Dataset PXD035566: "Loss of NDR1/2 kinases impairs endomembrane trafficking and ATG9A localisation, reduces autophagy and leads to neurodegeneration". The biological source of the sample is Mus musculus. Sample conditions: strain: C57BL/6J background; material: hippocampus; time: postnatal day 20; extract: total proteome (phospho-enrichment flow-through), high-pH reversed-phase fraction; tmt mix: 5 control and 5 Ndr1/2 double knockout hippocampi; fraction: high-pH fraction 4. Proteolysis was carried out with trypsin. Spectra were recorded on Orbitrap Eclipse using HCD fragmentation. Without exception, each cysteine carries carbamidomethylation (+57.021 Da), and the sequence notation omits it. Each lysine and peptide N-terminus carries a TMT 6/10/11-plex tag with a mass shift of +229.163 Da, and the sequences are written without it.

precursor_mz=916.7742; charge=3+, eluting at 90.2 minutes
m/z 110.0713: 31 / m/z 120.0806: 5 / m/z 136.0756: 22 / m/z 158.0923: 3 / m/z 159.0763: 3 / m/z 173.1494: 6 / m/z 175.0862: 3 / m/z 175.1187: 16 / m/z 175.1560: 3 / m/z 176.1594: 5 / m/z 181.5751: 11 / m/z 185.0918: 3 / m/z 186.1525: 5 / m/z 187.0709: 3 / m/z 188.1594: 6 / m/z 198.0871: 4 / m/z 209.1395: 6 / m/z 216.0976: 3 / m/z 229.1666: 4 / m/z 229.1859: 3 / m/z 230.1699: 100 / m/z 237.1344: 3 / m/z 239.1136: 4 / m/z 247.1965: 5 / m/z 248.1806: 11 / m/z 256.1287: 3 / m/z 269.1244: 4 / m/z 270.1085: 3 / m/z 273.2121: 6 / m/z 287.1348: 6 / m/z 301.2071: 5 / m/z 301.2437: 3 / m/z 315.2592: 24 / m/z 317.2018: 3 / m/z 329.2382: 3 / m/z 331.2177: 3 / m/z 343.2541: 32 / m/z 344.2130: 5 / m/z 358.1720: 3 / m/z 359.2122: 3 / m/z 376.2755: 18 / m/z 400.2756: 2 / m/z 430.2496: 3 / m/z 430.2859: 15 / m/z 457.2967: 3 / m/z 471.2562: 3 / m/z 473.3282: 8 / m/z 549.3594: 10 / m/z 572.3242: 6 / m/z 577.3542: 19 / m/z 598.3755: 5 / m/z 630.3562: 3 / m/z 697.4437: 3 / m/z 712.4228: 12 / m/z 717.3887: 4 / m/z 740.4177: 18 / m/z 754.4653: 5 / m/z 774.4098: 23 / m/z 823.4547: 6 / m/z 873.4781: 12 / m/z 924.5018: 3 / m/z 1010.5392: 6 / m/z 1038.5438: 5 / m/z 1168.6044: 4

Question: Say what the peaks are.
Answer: 175.1187 is y1, 630.3562 is y6, 717.3887 is y7, 774.4098 is y8, 873.4781 is y9, 1010.5392 is y10, 1168.6044 is y12, 343.2541 is b1, 430.2859 is b2, 577.3542 is b3, 740.4177 is b4, 158.0923 is y1-17, 287.1348 is y2-17, 471.2562 is y4-17, 823.4547 is b5-64, 924.5018 is b6-64, 1038.5438 is b7-64, 315.2592 is a1, 549.3594 is a3, 712.4228 is a4, 159.0763 is internal GT, 187.0709 is internal GE, 198.0871 is internal TN-18, 209.1395 is internal HV-28, 216.0976 is internal TN, 237.1344 is internal HV, 239.1136 is internal TH, 110.0713 is imm(H), 120.0806 is imm(F), 136.0756 is imm(Y), 230.1699 is tag ion

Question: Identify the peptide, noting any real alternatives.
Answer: ISFYM(ox)TNYGEEGTHVGSAAALER, firm